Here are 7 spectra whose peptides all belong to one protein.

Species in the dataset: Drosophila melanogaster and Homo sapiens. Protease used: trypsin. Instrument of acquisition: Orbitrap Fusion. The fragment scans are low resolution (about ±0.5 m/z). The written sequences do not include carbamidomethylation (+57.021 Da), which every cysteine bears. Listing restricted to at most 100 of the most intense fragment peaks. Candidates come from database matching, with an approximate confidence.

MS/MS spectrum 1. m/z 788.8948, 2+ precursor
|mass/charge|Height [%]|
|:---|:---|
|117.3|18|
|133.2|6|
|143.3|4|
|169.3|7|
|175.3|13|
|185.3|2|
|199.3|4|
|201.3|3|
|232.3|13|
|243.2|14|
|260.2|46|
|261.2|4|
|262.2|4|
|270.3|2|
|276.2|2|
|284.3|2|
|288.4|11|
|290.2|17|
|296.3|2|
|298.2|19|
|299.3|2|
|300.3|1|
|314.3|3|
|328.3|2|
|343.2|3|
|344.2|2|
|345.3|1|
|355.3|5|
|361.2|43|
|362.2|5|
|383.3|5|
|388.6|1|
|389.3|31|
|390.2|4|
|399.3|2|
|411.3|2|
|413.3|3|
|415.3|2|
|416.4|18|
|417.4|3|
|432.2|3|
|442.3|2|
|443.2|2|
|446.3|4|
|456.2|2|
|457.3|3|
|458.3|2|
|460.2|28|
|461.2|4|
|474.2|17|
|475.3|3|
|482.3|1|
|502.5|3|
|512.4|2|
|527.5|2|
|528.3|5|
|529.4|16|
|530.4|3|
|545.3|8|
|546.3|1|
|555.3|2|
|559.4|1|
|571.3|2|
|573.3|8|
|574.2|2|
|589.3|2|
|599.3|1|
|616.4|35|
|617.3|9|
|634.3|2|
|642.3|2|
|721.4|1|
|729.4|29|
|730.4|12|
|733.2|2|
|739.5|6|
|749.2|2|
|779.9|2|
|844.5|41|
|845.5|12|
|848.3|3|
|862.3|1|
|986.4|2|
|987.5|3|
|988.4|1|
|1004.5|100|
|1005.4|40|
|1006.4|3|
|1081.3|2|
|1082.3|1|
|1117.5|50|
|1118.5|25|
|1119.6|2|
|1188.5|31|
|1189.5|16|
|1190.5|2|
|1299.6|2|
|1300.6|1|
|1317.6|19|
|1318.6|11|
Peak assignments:
- 175.3: y1 +R
- 288.4: y2 +I
- 416.4: y3 +Q
- 529.4: y4 +L
- 616.4: y5 +S
- 729.4: y6 +L
- 844.5: y7 +D
- 1004.5: y8 +C
- 1117.5: y9 +L
- 1188.5: y10 +A
- 1317.6: y11 +E
- 739.5: y12^2 +C
- 260.2: b2 +VC
- 389.3: b3 +E
- 460.2: b4 +A
- 573.3: b5 +L
- 848.3: b7 +CD
- 399.3: y3-17
- 986.4: y8-18
- 987.5: y8-17
- 1299.6: y11-18
- 442.3: b4-18
- 555.3: b5-18
- 232.3: a2
- 361.2: a3
- 432.2: a4
- 545.3: a5
- 390.2: b3 isotope
- 417.4: y3 isotope
- 461.2: b4 isotope
- 530.4: y4 isotope
- 574.2: b5 isotope
- 617.3: y5 isotope
- 730.4: y6 isotope
- 845.5: y7 isotope
- 988.4: y8-17 isotope
- 1005.4: y8 isotope
- 1118.5: y9 isotope
- 1189.5: y10 isotope
- 1318.6: y11 isotope
Sequence: VCEALCDLSLQIR (99%)

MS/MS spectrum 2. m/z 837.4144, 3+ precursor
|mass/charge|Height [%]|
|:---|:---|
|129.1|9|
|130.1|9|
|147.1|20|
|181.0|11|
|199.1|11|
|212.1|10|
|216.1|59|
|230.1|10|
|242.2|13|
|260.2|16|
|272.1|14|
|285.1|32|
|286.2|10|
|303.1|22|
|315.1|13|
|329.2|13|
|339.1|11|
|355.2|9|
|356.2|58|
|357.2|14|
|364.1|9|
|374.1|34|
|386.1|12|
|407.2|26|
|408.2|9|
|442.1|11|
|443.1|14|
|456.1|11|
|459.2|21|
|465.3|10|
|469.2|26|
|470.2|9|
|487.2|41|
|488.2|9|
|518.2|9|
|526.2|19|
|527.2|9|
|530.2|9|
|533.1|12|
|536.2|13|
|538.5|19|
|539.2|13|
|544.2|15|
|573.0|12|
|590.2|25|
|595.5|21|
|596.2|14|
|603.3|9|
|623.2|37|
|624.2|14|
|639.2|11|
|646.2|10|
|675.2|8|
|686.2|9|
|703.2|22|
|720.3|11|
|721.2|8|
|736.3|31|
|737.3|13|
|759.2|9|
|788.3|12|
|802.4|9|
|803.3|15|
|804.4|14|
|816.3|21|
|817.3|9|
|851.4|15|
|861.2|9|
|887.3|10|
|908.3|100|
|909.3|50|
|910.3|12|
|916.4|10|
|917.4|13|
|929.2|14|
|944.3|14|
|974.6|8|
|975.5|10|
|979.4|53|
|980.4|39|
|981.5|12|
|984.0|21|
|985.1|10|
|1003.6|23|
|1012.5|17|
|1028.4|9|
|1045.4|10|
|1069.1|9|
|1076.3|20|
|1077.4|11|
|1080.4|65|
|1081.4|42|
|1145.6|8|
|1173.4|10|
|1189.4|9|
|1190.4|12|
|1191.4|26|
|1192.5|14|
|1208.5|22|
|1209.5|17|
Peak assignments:
- 147.1: y1 +K
- 260.2: y2 +I
- 407.2: y3 +F
- 536.2: y4 +E
- 623.2: y5 +S
- 736.3: y6 +I
- 851.4: y7 +D
- 908.3: y8 +G
- 979.4: y9 +A
- 1080.4: y10 +T
- 1208.5: y11 +Q
- 984.0: y17^2
- 1012.5: y18^2 +G
- 1069.1: y19^2 +L
- 216.1: b2 +SQ
- 303.1: b3 +S
- 374.1: b4 +A
- 487.2: b5 +L
- 544.2: b6 +G
- 929.2: b9 +PCQ
- 1076.3: b10 +M[Oxidation]
- 1189.4: b11 +L
- 944.3: b18^2
- 129.1: y1-18
- 518.2: y4-18
- 285.1: b3-18
- 356.2: b4-18
- 469.2: b5-18
- 526.2: b6-18
- 357.2: b4-18 isotope
- 408.2: y3 isotope
- 488.2: b5 isotope
- 737.3: y6 isotope
- 909.3: y8 isotope
- 980.4: y9 isotope
- 1077.4: b10 isotope
- 1081.4: y10 isotope
- 1209.5: y11 isotope
Sequence: SQSALGPCQM[Oxidation]LLQTAGDISEFIK (99%)

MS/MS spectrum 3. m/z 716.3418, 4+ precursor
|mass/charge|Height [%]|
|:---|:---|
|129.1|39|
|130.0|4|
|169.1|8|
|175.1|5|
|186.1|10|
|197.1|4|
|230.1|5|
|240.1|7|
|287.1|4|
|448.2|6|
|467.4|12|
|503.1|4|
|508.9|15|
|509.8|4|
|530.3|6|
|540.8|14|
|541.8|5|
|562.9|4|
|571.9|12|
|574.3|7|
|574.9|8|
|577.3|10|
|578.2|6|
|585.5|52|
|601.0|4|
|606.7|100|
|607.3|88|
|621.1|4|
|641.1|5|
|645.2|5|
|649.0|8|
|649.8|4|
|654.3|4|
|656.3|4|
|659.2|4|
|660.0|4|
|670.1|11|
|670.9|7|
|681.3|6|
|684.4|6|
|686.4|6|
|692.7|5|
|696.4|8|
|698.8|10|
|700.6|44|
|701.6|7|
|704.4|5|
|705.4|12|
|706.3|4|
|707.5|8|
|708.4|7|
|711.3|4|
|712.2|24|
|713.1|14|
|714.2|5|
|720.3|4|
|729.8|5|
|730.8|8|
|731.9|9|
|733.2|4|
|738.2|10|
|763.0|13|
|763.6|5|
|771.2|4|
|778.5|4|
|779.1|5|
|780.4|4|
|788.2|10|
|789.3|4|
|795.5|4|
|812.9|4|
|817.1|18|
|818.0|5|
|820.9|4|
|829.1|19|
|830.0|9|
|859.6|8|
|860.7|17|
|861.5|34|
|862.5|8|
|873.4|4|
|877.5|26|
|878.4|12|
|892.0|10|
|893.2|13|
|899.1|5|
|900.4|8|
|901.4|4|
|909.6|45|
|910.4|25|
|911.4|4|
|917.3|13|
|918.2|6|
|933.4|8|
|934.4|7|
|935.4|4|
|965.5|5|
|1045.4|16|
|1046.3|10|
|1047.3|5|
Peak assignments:
- 175.1: y1 +R
- 448.2: y4 +SVS
- 577.3: y5 +E
- 705.4: y6 +K
- 933.4: y8 +PM
- 467.4: y8^2
- 540.8: y9^2 +M[Oxidation]
- 763.0: y13^2
- 508.9: y13^3
- 860.7: y15^2 +PV
- 909.6: y16^2 +P
- 606.7: y16^3
- 859.6: y22^3
- 893.2: y23^3 +T
- 186.1: b2 +AN
- 287.1: b3 +T
- 530.3: b5 +KD
- 659.2: b6 +E
- 788.2: b7 +E
- 917.3: b8 +E
- 1045.4: b9 +K
- 571.9: b10^2 +P
- 670.1: b12^2 +PV
- 892.0: b16^2
- 169.1: b2-17
- 771.2: b7-17
- 900.4: y16-18^2 or b8-17
- 706.3: y6 isotope
- 789.3: b7 isotope
- 918.2: b8 isotope
- 1046.3: b9 isotope
Sequence: ANTKDEEEKPPVVETDM[Oxidation]PMKESVSR (98%)

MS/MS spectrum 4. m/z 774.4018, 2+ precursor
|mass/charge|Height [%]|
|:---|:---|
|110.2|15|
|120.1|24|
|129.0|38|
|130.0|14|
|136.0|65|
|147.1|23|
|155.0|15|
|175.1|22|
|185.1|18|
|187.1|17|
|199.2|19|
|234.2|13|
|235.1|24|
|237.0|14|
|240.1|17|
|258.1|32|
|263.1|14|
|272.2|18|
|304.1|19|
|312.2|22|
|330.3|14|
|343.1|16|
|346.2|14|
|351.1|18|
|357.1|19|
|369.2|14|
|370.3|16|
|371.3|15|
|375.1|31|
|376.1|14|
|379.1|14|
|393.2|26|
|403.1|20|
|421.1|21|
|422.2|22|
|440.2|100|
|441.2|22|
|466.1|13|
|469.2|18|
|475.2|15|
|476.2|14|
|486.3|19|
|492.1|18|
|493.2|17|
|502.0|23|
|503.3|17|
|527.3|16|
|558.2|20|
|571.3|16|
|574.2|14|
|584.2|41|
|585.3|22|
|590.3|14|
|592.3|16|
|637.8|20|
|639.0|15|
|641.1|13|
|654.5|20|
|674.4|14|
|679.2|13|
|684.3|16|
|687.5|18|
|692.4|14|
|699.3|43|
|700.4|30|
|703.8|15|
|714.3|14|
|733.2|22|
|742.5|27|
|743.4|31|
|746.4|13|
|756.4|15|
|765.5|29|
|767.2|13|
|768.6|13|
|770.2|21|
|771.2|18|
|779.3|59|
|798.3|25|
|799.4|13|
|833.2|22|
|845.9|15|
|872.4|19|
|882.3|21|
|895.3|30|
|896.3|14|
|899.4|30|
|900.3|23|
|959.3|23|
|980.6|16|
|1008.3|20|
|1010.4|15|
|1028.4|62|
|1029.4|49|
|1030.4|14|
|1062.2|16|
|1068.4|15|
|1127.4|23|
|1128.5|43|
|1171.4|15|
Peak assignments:
- 147.1: y1 +K
- 343.1: y3 +PV
- 440.2: y4 +P
- 527.3: y5 +S
- 584.2: y6 +G
- 699.3: y7 +D
- 798.3: y8 +V
- 899.4: y9 +T
- 1028.4: y10 +E
- 1127.4: y11 +V
- 258.1: b3 +VGT
- 421.1: b4 +Y
- 422.2: y4-18
- 882.3: y9-17
- 1010.4: y10-18
- 240.1: b3-18
- 403.1: b4-18
- 129.0: a2
- 765.5: p-18^2
- 136.0: Y immonium
- 441.2: y4 isotope
- 799.4: y8 isotope
- 1029.4: y10 isotope
Sequence: VGTYVETVDGSPPVK (99%)

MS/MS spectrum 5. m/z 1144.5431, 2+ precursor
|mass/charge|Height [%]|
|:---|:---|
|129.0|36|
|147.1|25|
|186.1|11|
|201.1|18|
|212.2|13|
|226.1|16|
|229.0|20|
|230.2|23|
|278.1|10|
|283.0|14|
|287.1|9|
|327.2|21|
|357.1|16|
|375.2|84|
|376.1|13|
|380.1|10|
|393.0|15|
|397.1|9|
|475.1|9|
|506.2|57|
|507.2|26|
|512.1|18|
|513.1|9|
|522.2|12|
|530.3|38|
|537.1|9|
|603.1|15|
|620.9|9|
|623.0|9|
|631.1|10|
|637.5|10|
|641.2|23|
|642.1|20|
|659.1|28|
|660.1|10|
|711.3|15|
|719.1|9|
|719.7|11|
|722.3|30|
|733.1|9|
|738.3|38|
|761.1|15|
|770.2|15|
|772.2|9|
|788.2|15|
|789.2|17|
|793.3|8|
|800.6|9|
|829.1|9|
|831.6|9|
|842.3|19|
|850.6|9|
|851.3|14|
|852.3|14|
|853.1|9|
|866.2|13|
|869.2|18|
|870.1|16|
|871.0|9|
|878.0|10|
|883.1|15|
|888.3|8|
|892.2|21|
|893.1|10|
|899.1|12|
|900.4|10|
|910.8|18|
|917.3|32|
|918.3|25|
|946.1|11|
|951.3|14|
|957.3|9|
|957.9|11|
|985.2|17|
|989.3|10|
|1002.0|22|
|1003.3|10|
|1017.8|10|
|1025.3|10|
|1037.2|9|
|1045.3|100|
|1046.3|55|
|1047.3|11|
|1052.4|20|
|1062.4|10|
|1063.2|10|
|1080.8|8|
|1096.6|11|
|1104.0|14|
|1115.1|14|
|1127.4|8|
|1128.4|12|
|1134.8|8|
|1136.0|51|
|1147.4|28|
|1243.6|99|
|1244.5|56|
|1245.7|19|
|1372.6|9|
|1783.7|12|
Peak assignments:
- 147.1: y1 +K
- 278.1: y2 +M
- 375.2: y3 +P
- 506.2: y4 +M
- 722.3: y6 +TD
- 851.3: y7 +E
- 1243.6: y11
- 186.1: b2 +AN
- 287.1: b3 +T
- 530.3: b5 +KD
- 659.1: b6 +E
- 788.2: b7 +E
- 917.3: b8 +E
- 1045.3: b9 +K
- 129.0: y1-18
- 357.1: y3-18
- 603.1: y5-18
- 397.1: b4-18
- 512.1: b5-18
- 641.2: b6-18
- 770.2: b7-18
- 900.4: b8-17
- 631.1: a6
- 376.1: y3 isotope
- 507.2: y4 isotope
- 660.1: b6 isotope
- 1046.3: b9 isotope
- 1244.5: y11 isotope
Sequence: ANTKDEEEKPPVVETDMPMK (99%)

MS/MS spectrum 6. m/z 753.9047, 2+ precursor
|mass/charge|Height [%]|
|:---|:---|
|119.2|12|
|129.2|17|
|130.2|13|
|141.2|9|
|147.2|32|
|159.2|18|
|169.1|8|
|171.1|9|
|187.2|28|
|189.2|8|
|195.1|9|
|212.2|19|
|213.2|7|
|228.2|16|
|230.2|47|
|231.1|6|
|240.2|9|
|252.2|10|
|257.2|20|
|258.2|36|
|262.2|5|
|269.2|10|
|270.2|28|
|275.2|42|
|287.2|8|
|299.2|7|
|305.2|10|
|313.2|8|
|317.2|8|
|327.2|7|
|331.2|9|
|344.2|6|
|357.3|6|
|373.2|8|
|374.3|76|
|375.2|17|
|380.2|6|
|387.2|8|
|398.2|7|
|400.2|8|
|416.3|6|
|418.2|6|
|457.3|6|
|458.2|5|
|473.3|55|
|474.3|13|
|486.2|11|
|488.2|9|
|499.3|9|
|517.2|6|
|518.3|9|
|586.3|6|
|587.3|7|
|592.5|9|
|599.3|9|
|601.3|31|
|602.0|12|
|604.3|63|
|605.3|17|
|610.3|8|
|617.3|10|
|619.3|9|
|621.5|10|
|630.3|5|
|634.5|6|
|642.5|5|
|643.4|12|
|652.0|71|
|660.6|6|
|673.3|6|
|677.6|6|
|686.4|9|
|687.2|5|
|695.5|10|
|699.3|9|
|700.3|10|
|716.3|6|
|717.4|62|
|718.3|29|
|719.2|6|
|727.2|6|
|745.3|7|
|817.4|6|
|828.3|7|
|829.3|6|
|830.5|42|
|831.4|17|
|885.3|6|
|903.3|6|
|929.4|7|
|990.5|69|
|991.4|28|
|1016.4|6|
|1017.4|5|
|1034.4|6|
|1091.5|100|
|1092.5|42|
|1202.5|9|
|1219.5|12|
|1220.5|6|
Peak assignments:
- 147.2: y1 +K
- 275.2: y2 +Q
- 374.3: y3 +V
- 473.3: y4 +V
- 604.3: y5 +M
- 717.4: y6 +L
- 830.5: y7 +L
- 990.5: y8 +C
- 1091.5: y9 +T
- 1219.5: y10 +Q
- 610.3: y10^2
- 187.2: b2 +VS
- 416.3: b4 +TQ
- 517.2: b5 +T
- 903.3: b8 +CLL
- 1034.4: b9 +M
- 257.2: y2-18
- 258.2: y2-17
- 357.3: y3-17
- 586.3: y5-18
- 587.3: y5-17
- 1202.5: y10-17
- 169.1: b2-18
- 270.2: b3-18
- 398.2: b4-18
- 499.3: b5-18
- 885.3: b8-18
- 1016.4: b9-18
- 159.2: a2
- 375.2: y3 isotope
- 474.3: y4 isotope
- 605.3: y5 isotope
- 718.3: y6 isotope
- 831.4: y7 isotope
- 991.4: y8 isotope
- 1092.5: y9 isotope
- 1220.5: y10 isotope
Sequence: VSTQTCLLMVVQK (99%)

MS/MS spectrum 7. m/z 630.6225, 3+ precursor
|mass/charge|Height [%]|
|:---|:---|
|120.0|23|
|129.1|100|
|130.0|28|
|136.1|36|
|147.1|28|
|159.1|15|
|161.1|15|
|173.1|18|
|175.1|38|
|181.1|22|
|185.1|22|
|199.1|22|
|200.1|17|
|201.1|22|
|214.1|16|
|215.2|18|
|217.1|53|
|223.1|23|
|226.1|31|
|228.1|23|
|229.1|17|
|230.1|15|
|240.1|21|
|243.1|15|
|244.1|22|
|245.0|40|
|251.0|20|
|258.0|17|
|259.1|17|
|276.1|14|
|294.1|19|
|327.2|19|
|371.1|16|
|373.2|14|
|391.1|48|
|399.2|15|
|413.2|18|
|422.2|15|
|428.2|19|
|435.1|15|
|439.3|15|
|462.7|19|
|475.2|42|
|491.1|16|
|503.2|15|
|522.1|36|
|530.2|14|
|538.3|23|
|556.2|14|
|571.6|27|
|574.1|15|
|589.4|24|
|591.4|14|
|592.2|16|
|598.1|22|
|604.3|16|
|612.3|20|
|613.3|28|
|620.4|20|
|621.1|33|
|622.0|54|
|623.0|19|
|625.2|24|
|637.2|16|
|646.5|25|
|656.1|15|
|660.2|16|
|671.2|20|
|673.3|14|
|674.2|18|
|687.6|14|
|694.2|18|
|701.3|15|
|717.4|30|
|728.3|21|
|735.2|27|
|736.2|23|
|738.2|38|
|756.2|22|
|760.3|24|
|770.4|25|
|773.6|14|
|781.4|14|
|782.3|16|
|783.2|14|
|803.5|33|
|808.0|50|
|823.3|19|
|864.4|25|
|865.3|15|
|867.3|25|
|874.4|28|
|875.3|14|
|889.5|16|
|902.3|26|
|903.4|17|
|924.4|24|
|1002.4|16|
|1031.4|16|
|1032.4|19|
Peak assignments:
- 147.1: y1 +K
- 294.1: y2 +M[Oxidation]
- 391.1: y3 +P
- 522.1: y4 +M
- 637.2: y5 +D
- 738.2: y6 +T
- 867.3: y7 +E
- 694.2: y12^2
- 823.3: y14^2 +EE
- 245.0: b2 +DE
- 728.3: b6
- 413.2: b7^2 +P
- 924.4: b8 +V
- 462.7: b8^2
- 276.1: y2-18
- 373.2: y3-18
- 217.1: a2
Sequence: DEEEKPPVVETDMPM[Oxidation]K (99%)

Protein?
Integrator complex subunit 4 (IntS4, Q9W3E1, Drosophila melanogaster).

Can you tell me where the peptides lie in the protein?
VGTYVETVDGSPPVK (9-23), VCEALCDLSLQIR (344-356), VSTQTCLLMVVQK (533-545), SQSALGPCQMLLQTAGDISEFIK (792-814), ANTKDEEEKPPVVETDMPMK (815-834), ANTKDEEEKPPVVETDMPMKESVSR (815-839), DEEEKPPVVETDMPMK (819-834).

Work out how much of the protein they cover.
The sequence coverage is 89 of 1022 residues, equal to 9%.